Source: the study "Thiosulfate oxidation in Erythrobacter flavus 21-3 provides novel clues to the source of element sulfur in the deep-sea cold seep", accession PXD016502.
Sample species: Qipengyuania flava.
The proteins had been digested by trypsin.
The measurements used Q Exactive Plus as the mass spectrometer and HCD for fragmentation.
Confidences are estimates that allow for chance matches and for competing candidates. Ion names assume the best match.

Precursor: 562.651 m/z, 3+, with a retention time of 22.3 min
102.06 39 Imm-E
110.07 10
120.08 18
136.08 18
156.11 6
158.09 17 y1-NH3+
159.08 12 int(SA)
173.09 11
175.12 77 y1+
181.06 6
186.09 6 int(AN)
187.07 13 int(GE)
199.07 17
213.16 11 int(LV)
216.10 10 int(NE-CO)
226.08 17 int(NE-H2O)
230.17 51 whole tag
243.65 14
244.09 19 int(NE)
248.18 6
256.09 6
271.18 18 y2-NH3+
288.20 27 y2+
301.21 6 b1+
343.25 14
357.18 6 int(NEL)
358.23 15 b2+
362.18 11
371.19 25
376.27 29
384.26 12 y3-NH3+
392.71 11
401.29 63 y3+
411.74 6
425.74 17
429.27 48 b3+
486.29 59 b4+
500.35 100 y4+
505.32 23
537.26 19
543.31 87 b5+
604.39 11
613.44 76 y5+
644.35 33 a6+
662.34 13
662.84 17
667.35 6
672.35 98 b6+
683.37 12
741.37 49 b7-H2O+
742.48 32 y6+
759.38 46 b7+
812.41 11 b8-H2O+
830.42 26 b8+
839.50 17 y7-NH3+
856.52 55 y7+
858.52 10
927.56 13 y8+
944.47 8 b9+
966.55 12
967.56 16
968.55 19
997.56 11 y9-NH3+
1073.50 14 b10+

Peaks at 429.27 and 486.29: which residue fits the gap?
Spacing 57.02 -> glycine (G), residue mass 57.02.

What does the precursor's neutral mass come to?
Result 1684.931 Da; calc: (m/z − 1.00728) × 3.

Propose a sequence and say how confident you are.
(tmt)-AGAGGESANELVLLR, secure, 99%